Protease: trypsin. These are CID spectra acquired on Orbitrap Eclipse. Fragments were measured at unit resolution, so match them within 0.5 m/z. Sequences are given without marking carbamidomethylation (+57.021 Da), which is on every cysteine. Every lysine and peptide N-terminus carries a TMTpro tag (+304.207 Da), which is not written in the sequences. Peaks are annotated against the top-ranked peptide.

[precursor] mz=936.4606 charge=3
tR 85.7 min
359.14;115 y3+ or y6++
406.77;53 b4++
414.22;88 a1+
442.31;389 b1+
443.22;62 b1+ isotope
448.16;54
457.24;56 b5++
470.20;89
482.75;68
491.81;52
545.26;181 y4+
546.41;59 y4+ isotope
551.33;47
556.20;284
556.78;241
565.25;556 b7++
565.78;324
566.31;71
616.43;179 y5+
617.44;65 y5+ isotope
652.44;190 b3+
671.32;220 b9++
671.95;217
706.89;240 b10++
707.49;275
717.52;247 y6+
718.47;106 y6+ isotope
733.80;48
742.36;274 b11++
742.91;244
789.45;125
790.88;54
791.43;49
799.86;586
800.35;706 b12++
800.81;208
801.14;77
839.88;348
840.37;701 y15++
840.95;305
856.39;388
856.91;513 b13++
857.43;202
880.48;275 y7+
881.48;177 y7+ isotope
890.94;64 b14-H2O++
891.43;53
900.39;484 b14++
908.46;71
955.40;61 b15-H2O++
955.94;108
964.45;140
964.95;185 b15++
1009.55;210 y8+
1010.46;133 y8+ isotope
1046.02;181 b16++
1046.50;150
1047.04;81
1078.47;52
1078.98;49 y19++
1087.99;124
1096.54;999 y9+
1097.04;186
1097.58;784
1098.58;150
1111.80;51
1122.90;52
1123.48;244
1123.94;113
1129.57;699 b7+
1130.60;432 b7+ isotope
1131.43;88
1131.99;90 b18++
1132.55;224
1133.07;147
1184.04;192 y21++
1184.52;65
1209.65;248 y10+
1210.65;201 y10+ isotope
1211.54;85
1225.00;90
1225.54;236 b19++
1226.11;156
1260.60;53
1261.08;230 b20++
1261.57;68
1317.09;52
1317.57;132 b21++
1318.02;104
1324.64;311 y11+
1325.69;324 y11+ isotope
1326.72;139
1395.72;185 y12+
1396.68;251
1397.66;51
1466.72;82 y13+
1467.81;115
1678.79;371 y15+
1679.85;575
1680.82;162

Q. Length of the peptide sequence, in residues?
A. It has 22 residues.

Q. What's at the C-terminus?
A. R, arginine.

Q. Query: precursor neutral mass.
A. 2806.360 Da [(m/z − 1.00728) × 3].

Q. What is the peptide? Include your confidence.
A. HPLCTSEPDAADISEYTAWALR
Chance of being right: 99%
Other contenders: none found

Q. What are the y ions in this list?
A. y4, y5, y6, y7, y8, y9, y10, y11, y12, y13, y15, y19 and y21.

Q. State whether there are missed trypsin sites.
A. Zero.

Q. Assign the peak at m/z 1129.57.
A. m/z 1129.57, ion b7+, the first 7 residues (HPLCTSE), charge 1+.